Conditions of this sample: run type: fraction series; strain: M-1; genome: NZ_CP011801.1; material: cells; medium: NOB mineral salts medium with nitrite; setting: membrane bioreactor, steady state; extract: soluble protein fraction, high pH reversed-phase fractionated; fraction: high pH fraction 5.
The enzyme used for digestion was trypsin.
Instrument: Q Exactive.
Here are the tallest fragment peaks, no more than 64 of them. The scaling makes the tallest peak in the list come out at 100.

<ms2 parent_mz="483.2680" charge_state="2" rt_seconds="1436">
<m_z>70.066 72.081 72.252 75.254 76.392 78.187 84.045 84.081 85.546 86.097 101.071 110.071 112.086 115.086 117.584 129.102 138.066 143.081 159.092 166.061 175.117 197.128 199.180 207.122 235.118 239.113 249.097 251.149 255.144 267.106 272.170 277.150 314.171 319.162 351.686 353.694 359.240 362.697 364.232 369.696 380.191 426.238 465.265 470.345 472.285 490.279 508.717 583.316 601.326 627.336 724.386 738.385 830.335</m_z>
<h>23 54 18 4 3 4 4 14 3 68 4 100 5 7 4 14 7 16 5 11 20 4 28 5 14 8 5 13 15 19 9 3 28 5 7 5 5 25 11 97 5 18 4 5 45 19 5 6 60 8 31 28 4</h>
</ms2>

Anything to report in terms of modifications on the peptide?
No modification to report.

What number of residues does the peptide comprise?
It contains 9 residues.

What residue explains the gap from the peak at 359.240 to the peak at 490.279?
Between the peaks lies a gap of 131.039, matching methionine (M), for which the residue mass is 131.040.

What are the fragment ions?
y1 175.12; y3 359.24; y4 490.28; y5 627.34; y5++ 314.17; y6 724.39; y6++ 362.70; b2 143.08; b7-H2O++ 351.69; a2 115.09; internal-VP 197.13; internal-PH-CO 207.12; internal-PH 235.12; P immonium 70.07; V immonium 72.08; L/I immonium 86.10; H immonium 110.07; R-NH3 immonium 112.09

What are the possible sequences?
AAVPHMLAR
Assignment confidence: almost certain, 99%
Apparently also in the isolation window: LLHELSPR/2 at m/z 482.78, with y2 272.17; b3 364.23; y4 472.29; y5 601.33; y6 738.39